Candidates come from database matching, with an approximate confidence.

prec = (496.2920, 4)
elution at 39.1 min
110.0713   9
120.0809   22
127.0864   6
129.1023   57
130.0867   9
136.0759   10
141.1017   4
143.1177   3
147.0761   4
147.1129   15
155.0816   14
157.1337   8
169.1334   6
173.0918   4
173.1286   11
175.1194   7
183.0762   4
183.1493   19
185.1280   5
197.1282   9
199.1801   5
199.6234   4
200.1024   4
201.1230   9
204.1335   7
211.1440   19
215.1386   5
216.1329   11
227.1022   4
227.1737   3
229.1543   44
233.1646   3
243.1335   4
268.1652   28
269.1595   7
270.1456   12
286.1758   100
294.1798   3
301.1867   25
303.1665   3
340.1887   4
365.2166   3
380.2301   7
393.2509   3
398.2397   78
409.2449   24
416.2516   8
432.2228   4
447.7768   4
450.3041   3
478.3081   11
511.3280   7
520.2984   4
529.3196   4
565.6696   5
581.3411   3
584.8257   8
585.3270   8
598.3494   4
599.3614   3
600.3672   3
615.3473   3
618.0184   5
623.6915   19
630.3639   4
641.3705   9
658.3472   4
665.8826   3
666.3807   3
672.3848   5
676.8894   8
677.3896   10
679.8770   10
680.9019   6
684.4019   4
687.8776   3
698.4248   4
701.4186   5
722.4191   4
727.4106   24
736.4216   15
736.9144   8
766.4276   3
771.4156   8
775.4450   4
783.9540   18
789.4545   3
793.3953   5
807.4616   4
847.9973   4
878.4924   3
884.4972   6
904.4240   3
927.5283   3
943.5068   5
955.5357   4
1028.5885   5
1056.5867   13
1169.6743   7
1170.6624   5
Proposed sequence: LSSKLTALERPFQLPPGK (confidence 99%)
Chemical formula: C91H152N24O25 | Monoisotopic mass: 1981.1360 Da | Mass error: +1.4 ppm | Neutral mass: 1981.139 Da
Fragment ions: 120.08 -> immonium F, 129.10 -> y1-H2O, 130.09 -> y1-NH3, 147.11 -> y1, 173.13 -> a2, 199.62 -> y4 2+, 201.12 -> b2, 204.13 -> y2, 268.17 -> int LTA-H2O, 270.15 -> b3-H2O, 286.18 -> int LTA, 301.19 -> y3, 303.17 -> int SSK, 365.22 -> int LPPG, 380.23 -> y4-H2O, 398.24 -> y4, 416.25 -> b4, 511.33 -> y5, 565.67 -> y15 3+, 584.83 -> y10 2+, 585.33 -> y10 2+ iso1, 623.69 -> y17 3+, 641.37 -> y11 2+, 672.38 -> b12 2+, 676.89 -> y12 2+, 677.39 -> y12 2+ iso1, 701.42 -> b7, 727.41 -> y13 2+, 736.42 -> b13 2+, 775.45 -> y14-NH3 2+, 783.95 -> y14 2+, 848.00 -> y15 2+

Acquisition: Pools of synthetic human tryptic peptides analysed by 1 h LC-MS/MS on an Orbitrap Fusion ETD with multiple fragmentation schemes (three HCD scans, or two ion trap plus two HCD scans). Conditions of this sample: run type: standard. Fragmentation was carried out by HCD. These are synthetic peptides, not a digest.